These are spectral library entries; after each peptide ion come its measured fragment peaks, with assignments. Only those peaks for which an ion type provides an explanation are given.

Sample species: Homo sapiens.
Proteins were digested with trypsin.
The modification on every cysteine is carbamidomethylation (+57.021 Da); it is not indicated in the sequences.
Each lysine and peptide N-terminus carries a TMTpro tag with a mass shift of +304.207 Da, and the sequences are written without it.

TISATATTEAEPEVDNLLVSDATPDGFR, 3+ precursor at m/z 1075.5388
175.118 / 233 y1
199.107 / 169 int. TP
227.102 / 442 int. EP
326.170 / 176 int. PEV
343.161 / 208 int. DNL
379.208 / 999 y3
406.261 / 194 b1
441.197 / 250 int. PEVD
519.345 / 249 b2
591.287 / 454 y5
606.377 / 275 b3
668.323 / 231 int. PEVDNL
677.414 / 505 b4
760.450 / 332 b5-18
763.371 / 601 y7
778.462 / 430 b5
831.485 / 175 b6-18
849.498 / 449 b6
950.546 / 351 b7
965.430 / 567 y9
1033.582 / 166 b8-18
1051.591 / 167 b8
1064.499 / 422 y10
1162.628 / 169 b9-18
1177.583 / 360 y11
1178.585 / 402 y11+i
1180.634 / 334 b9
1251.671 / 305 b10
1380.713 / 635 b11
1404.710 / 263 y13
Confidence: very high, 99%

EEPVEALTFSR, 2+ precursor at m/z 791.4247
175.118 / 448 y1
245.123 / 152 y2-17
305.213 / 253 tag ion
326.170 / 131 int. EPV
397.206 / 213 int. PVEA
406.261 / 154 a1
409.217 / 126 y3
434.255 / 304 b1
563.298 / 432 b2
694.387 / 442 y6
759.420 / 197 b4
888.459 / 173 b5
1019.550 / 999 y9
1130.581 / 103 y10-18
1148.591 / 457 y10
Confidence: very high, 99%

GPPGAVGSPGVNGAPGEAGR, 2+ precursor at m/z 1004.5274
175.118 / 217 y1
284.123 / 202 int. PGE
303.177 / 312 y3
305.214 / 232 tag ion
323.170 / 212 int. PPGA
362.235 / 999 b1
569.267 / 231 y6-17
586.293 / 567 y6
656.405 / 213 a5
684.399 / 346 b5
714.352 / 261 y8
828.395 / 188 y9
1081.536 / 537 y12
1225.587 / 397 y14
1324.657 / 235 y15
1549.765 / 172 y18
Confidence: very high, 99%

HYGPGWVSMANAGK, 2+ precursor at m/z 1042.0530
305.213 / 324 tag ion
341.160 / 69 int. PGW
414.278 / 591 a1
442.272 / 999 b1
451.319 / 131 y1
508.341 / 287 y2
577.341 / 261 a2
579.378 / 175 y3
605.336 / 402 b2
662.357 / 318 b3
693.421 / 193 y4
764.457 / 184 y5
816.431 / 129 b5
974.516 / 236 a6
982.531 / 212 y7
983.532 / 241 y7+i
1002.510 / 184 b6
1073.582 / 67 a7
1074.585 / 82 a7+i
1081.596 / 71 y8
1101.578 / 126 b7
1102.582 / 171 b7+i
1170.600 / 71 b8-18
1171.603 / 72 b8-18+i
Confidence: very high, 99%